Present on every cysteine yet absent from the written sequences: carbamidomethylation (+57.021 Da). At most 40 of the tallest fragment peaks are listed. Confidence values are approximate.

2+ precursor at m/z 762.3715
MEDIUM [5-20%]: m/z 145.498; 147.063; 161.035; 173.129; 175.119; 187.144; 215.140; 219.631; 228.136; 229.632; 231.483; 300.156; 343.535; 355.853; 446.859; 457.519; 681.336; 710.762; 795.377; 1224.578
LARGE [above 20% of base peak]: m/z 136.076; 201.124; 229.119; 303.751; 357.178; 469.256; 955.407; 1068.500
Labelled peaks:
175.119  y1
201.124  a2
228.136  int(AGV)
229.119  b2
300.156  b3
357.178  b4
469.256  y3
681.336  y5
795.377  y6
955.407  y7
1068.500  y8
1224.578  y10
Peptide candidates:
1) DIAGVLCNPDFFR (prob. 99%)
Mods: only the fixed ones; Monoisotopic mass: 1522.7238 Da; Share of listed intensity explained: 67%; Backbone bonds with an ion: 9 of 12; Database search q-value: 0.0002; Species: Equus caballus; Order taken from the database: D1-I2, P9-D10

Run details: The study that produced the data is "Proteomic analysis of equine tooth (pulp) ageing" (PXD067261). Sample origin: Equus caballus. Sample details: material: dental pulp of cheek tooth; extract: guanidine hydrochloride extract. The enzyme used for digestion was trypsin. Source instrument: Q Exactive HF.